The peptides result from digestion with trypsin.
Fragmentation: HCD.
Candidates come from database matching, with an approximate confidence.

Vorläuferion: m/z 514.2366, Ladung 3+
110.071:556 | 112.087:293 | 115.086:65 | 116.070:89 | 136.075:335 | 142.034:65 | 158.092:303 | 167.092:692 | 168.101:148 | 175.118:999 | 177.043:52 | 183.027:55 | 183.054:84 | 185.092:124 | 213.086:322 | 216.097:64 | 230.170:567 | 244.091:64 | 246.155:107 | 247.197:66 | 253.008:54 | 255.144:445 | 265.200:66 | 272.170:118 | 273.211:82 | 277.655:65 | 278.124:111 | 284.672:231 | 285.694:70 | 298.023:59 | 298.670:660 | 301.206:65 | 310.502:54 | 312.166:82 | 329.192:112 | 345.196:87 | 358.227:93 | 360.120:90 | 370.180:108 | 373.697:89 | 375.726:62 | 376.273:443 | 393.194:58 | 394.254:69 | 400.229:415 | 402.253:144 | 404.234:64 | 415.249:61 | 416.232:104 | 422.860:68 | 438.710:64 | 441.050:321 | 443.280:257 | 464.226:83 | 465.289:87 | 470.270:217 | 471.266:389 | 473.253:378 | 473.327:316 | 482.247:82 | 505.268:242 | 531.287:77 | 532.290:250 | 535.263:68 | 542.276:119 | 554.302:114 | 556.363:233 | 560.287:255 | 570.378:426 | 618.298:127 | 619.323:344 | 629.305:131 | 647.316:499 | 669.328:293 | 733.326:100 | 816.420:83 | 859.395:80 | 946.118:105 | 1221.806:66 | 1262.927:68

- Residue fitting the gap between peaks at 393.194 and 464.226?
  gap=71.032; residue=alanine (A); residue mass=71.037

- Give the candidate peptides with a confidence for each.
  1. [TMT6plex]-DAGSSPDM[Oxidation]AAAM[Oxidation]R, probability 0.99

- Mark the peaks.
  175.118	y(1)
393.194	y(3)
464.226	y(4)
535.263	y(5)
345.196	b(1)
416.232	b(2)
473.253	b(3)
560.287	b(4)
647.316	b(5)
859.395	b(7)
158.092	y(1)-NH3
329.192	y(3)-CH4SO
400.229	y(4)-CH4SO
471.266	y(5)-CH4SO
618.298	y(6)-CH4SO
733.326	y(7)-CH4SO
542.276	b(4)-H2O
629.305	b(5)-H2O
532.290	a(4)
619.323	a(5)
216.097	internal AGS
360.120	internal PDM[Oxidation]
112.087	imm(R-NH3)
230.170	cleaved tag

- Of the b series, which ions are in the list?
  b1, b2, b3, b4, b5 and b7.

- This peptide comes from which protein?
  Uncharacterized protein (CHLRE_16g674600v5, A0A2K3CVH4), residues 206 to 218.

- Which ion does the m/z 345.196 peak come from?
  You are looking at b(1) at m/z 345.196, which corresponds to the first residue (D), charge 1+.

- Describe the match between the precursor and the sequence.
  From the calculated m/z, 514.2360, an error of +1.3 ppm follows.